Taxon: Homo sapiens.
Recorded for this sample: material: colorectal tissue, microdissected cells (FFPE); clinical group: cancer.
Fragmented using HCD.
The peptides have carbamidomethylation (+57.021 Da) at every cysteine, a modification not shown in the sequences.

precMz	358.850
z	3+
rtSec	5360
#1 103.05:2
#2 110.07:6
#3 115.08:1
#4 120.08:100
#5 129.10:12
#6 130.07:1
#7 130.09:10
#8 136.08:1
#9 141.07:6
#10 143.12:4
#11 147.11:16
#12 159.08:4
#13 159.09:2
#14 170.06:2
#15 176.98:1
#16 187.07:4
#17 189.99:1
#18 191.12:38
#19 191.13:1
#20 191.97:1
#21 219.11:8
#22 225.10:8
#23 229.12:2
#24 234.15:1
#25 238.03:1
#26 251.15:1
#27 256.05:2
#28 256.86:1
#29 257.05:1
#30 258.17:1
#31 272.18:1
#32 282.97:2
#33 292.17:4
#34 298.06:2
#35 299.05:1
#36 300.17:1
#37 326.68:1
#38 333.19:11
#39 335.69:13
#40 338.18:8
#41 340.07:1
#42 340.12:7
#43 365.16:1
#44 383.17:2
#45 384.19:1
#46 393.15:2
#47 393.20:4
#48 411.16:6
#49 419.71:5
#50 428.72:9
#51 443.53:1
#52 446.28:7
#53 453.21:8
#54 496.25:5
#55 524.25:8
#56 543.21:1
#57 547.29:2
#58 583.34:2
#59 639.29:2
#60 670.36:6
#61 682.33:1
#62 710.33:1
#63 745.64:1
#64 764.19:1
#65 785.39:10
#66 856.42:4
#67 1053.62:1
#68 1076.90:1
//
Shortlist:
1. AFADSHLWK, 99%
PTMs: none
Monoisotopic mass: 1073.5294 Da
Matched intensity: 82%
Cleavages seen: 7 of 8
From protein: Ubiquitin carboxyl-terminal hydrolase 47 (USP47, Q96K76)
Protein positions: 805-813
Taxon: Homo sapiens
Observed mass: 1073.528 Da
Order not fixed by the main ion series: A1-F2
Ions assigned: 147.11: y(1), 333.19: y(2), 446.28: y(3), 583.34: y(4), 292.17: y(4)²⁺, 670.36: y(5), 335.69: y(5)²⁺, 785.39: y(6), 393.20: y(6)²⁺, 856.42: y(7), 428.72: y(7)²⁺, 219.11: b(2), 129.10: y(1)-H2O, 130.09: y(1)-NH3, 326.68: y(5)-H2O²⁺, 384.19: y(6)-H2O²⁺, 419.71: y(7)-H2O²⁺, 191.12: a(2), 159.08: internal AD-CO, 187.07: internal AD, 225.10: internal SH, 251.15: internal HL, 272.18: internal LW-CO, 300.17: internal LW, 338.18: internal SHL, 340.12: internal DSH, 411.16: internal ADSH, 453.21: internal DSHL, 110.07: imm H, 120.08: imm F, 159.09: imm W